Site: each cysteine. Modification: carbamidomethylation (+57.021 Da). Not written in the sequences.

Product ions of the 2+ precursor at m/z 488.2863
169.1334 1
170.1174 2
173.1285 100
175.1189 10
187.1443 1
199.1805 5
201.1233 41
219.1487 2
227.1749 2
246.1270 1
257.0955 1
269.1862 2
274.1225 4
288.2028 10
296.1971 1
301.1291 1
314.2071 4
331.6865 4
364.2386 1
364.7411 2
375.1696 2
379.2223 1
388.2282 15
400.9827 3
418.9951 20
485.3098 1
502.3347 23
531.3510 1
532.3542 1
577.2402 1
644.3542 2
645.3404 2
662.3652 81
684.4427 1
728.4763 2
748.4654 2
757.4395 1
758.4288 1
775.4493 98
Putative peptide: SLLCK[+86.0368]LR [45%] or SLICK[+86.0368]LR [45%]
The I/L forms fit the peaks equally well.
Interpreted peaks under the best match:
m/z 173.1285: a2
m/z 175.1189: y1
m/z 199.1805: internal-LL-CO
m/z 201.1233: b2
m/z 227.1749: internal-LL
m/z 246.1270: internal-LC-CO
m/z 274.1225: internal-LC
m/z 288.2028: y2
m/z 296.1971: b3-H2O
m/z 314.2071: b3
m/z 331.6865: y4^2+
m/z 375.1696: internal-CK[+86.0368]
m/z 388.2282: y5^2+
m/z 485.3098: y3-NH3
m/z 502.3347: y3
m/z 644.3542: y4-H2O
m/z 645.3404: y4-NH3
m/z 662.3652: y4
m/z 758.4288: y5-NH3
m/z 775.4493: y5

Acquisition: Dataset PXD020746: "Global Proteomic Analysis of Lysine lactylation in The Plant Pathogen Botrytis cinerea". Sample details: organism: Botrytis cinerea; strain: B05.10; material: mycelium; genotype: wild type; medium: YEPD; extract: anti-lactyllysine enriched tryptic peptides. Digestion enzyme: trypsin. The instrument in this experiment was Q Exactive HF; ions were fragmented by HCD.